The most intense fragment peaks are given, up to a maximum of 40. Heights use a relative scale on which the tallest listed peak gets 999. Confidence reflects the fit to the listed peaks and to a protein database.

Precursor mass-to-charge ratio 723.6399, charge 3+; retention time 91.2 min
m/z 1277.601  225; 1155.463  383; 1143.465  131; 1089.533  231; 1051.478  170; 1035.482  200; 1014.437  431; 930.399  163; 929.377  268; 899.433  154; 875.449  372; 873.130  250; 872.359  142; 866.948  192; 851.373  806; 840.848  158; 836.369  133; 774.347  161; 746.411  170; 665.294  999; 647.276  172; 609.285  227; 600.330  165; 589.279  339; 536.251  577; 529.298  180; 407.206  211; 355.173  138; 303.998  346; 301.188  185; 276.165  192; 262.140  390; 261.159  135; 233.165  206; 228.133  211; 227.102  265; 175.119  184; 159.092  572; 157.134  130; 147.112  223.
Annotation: y1 = 175.119, y2 = 276.165, y3 = 407.206, y4 = 536.251, y5 = 665.294, y6 = 851.373, y7 = 1014.437, y8 = 1143.465, b3 = 355.173, b7 = 872.359, b8 = 929.377, b10 = 1155.463, y5-H2O = 647.276, int(PE) = 227.102, W immonium = 159.092
Best candidate: APWMEQEGPEYWEEMTR, probability 99%
Modified residues: none | Calculated monoisotopic mass: 2167.8979 Da | Error: -0.0 ppm | Intensity explained: 51% | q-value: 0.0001

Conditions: Origin (species): Bos taurus. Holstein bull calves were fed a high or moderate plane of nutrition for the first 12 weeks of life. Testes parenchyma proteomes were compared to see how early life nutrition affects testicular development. Sample details: material: testes parenchyma. The digesting enzyme was trypsin. Spectra were acquired by HCD fragmentation; the instrument was Q Exactive.